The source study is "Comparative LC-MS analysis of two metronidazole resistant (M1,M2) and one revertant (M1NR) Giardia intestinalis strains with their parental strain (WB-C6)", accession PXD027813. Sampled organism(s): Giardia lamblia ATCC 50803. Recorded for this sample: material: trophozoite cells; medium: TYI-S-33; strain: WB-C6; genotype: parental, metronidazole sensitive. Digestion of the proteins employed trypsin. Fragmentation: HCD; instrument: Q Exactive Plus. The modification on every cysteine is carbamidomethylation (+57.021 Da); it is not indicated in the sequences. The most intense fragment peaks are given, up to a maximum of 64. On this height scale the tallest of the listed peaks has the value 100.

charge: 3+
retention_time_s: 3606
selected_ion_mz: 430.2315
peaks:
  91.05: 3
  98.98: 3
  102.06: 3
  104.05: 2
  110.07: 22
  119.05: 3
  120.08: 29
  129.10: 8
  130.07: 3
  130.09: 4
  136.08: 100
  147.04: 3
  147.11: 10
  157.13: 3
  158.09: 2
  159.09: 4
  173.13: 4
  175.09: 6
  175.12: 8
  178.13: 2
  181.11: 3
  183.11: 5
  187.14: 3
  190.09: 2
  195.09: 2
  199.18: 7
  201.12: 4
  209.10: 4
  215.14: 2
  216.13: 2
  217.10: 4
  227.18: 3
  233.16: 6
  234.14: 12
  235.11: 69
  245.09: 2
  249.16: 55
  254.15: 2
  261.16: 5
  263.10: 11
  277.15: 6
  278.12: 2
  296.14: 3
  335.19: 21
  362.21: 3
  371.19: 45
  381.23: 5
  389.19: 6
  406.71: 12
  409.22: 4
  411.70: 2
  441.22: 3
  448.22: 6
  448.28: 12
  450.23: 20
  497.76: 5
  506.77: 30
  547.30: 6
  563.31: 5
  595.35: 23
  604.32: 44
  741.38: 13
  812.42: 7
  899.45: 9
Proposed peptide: YILSAHGVSWR [0.99]
Elemental formula: C60H89N17O15
Explained intensity: 61%
Bonds covered: 8 of 10
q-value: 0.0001
Neutral mass: 1287.673 Da
Order not shown by the fragments: V8-W10
Interpreted peaks: imm. H (110.07) | imm. Y (136.08) | y1-NH3 (158.09) | imm. W (159.09) | internal-LS-CO (173.13) | y1 (175.12) | internal-AH-CO (181.11) | internal-LS-H2O (183.11) | internal-HG (195.09) | internal-IL-CO (199.18) | internal-LS (201.12) | internal-AH (209.10) | internal-IL (227.18) | a2 (249.16) | b2 (277.15) | internal-SAH-H2O (278.12) | internal-SAH (296.14) | y6++ (371.19) | y7++ (406.71) | internal-LSAH (409.22) | y8-H2O++ (441.22) | y8++ (450.23) | y9-H2O++ (497.76) | y9++ (506.77) | y4 (547.30) | y10++ (563.31) | y5 (604.32) | y6 (741.38) | y7 (812.42) | y8 (899.45)